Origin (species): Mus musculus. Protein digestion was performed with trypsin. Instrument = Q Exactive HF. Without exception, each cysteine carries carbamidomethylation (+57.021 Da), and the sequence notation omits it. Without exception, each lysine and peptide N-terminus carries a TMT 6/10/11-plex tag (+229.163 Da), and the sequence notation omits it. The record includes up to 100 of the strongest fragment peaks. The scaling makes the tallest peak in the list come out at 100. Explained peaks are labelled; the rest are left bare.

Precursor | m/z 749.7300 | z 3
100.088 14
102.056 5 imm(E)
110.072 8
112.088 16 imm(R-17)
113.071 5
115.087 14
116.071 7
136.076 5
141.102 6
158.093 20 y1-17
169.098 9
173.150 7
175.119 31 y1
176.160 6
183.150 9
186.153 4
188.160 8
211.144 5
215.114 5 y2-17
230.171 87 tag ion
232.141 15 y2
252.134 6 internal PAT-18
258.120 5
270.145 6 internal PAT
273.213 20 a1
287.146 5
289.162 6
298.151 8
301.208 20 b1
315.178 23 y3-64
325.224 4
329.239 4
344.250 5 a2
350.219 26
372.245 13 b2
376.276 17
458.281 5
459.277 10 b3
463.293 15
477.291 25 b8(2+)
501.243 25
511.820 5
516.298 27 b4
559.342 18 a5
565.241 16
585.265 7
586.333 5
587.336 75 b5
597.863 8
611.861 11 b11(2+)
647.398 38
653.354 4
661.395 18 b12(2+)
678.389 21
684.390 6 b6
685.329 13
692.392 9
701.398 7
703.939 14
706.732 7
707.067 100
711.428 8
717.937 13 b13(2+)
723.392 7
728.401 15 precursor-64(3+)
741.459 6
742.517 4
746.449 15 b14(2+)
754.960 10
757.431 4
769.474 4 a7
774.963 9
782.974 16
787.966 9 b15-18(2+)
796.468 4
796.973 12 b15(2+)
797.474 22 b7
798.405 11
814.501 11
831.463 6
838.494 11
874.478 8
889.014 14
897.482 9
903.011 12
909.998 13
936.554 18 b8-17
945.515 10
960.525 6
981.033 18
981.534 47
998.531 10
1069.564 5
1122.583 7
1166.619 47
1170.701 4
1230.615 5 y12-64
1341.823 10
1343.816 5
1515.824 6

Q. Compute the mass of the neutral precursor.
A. From (m/z − 1.00728) × 3 we get 2246.168 Da.

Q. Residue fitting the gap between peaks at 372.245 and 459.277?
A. Here the gap is 87.032, a match for serine (S) with its residue mass of 87.032.

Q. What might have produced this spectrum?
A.
  AASGAPLRPATVLGTM(ox)EM(ox)GR (90%)

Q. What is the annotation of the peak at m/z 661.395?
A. Identity of m/z 661.395: b12(2+) - the first 12 residues (AASGAPLRPATV), charge 2+.

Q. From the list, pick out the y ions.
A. y1 and y2.

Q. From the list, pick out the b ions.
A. b1, b2, b3, b4, b5, b6, b7, b8, b11, b12, b13, b14 and b15.

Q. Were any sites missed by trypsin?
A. None.